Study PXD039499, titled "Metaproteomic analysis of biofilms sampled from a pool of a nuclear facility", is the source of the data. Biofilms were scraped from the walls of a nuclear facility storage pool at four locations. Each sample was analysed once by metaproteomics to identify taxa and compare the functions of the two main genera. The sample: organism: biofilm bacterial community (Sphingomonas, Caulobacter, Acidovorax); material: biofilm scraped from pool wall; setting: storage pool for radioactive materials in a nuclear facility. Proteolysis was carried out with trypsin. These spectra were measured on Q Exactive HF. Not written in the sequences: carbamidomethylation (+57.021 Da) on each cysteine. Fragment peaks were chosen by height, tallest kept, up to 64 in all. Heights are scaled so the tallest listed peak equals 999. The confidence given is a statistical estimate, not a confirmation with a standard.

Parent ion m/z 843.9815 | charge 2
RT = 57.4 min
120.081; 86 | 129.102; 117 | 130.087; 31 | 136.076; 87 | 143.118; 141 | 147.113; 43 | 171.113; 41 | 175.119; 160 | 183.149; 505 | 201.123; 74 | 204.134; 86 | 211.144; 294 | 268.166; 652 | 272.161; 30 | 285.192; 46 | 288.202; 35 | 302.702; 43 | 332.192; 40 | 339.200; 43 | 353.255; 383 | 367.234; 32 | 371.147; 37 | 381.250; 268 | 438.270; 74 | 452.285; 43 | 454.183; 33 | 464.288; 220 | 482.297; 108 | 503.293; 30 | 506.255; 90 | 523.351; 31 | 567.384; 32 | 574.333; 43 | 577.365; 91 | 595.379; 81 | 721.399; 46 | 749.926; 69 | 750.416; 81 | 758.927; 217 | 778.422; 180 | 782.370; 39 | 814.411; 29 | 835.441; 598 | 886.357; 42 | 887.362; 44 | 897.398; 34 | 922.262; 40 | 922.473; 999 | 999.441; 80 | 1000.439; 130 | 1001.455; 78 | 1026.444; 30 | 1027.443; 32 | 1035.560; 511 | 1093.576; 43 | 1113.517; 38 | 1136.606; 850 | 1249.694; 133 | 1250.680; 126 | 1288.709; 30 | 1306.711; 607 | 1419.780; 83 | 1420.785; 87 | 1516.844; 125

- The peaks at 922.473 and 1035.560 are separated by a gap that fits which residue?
  Delta = 113.087; match: leucine or isoleucine (L/I) (residue mass 113.084).

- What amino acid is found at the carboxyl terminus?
  Arginine [R].

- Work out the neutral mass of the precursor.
  The expression (m/z − 1.00728) × 2 evaluates to 1685.948 Da.

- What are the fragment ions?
  922.47 = y9+, 1136.61 = y11+, 268.17 = b3+, 1306.71 = y13+, 835.44 = y8+, 1035.56 = y10+, 183.15 = PL-CO internal, 353.26 = a4+, 211.14 = PL internal, 381.25 = b4+, 758.93 = y15++, 778.42 = y7+, 175.12 = y1+, 143.12 = a2+, 1249.69 = y12+, 1516.84 = y15+, 482.30 = PLGLT internal, 120.08 = imm(F), 595.38 = PLGLTL internal, 750.42 = y15-NH3++, 201.12 = LS internal, 438.27 = b5+, 749.93 = y15-H2O++, 721.40 = y6+, 574.33 = y5+, 171.11 = b2+, 288.20 = y2+, 367.23 = VPLG internal, 503.29 = y4+, 272.16 = GLT internal, 1288.71 = y13-H2O+

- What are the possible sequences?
  AVPLGLTLSGGFANTIR (high, 99%)